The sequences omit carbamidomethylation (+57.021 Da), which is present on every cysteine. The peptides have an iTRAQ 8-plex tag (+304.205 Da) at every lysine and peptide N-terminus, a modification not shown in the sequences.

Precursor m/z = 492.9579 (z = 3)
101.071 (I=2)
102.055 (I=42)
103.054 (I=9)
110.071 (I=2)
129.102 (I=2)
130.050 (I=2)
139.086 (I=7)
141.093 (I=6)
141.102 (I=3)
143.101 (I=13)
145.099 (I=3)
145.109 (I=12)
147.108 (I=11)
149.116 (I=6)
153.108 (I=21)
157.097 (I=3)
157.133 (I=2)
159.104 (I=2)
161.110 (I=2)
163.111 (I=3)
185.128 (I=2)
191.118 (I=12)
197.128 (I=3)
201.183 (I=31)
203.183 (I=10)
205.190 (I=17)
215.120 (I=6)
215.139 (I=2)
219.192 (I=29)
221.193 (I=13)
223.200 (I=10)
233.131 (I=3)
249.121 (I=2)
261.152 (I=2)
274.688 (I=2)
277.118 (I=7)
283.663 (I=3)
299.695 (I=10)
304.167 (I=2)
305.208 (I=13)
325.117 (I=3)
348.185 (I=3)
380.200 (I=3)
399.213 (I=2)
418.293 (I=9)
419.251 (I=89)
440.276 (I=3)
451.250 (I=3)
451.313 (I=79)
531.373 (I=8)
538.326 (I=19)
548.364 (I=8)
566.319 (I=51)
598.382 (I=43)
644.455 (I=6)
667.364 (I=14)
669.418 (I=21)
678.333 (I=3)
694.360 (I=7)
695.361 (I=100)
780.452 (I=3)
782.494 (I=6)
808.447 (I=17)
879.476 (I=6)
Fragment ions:
451.313 y1
598.382 y2
299.695 y2(2+)
669.418 y3
782.494 y4
419.251 b1
566.319 b2
695.361 b3
808.447 b4
879.476 b5
678.333 b3-NH3
538.326 a2
667.364 a3
780.452 a4
157.133 internal IA-CO
185.128 internal IA
249.121 internal FE-CO
277.118 internal FE
102.055 immonium E
305.208 whole tag
Candidate: NFEIAFK
Probability: 99%
Modified residues: only the fixed ones
Backbone bonds with an ion: 6 of 6
Residues whose order the peaks leave open: none

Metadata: Digested with trypsin. These spectra were measured on Q Exactive.